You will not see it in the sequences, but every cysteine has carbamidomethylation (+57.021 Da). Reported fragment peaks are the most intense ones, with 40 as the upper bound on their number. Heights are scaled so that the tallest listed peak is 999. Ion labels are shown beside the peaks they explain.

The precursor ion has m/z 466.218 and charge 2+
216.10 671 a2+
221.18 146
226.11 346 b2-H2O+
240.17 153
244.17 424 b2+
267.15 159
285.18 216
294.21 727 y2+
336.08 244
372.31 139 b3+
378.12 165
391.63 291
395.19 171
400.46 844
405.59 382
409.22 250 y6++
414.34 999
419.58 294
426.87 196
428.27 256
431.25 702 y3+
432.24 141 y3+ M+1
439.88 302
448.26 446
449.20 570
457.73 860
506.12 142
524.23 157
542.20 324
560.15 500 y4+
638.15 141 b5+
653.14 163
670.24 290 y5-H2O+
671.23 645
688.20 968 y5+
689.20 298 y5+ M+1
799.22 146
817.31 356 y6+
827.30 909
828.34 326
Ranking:
1. NEQEHFK, confident
Modified residues: none
Explained intensity: 39%
Bonds covered: 5 of 6
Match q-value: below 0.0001
Source protein: Aldo-keto reductase IolS (iolS, P46336)
Protein positions: 228-234
Precursor neutral mass: 930.421 Da
Residues the ladder does not order: F6-K7

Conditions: The sample was taken from Bacillus subtilis subsp. subtilis NCIB 3610 = ATCC 6051 = DSM 10. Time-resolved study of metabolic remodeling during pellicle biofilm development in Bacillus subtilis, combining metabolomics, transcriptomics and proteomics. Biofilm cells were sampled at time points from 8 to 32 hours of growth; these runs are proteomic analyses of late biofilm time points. Experimental condition: strain: NCIB 3610; material: pellicle biofilm cells; time: 28 h. Proteins were proteolysed with trypsin. For these spectra the fragmentation method was HCD. Fragment tolerance: 0.5 m/z.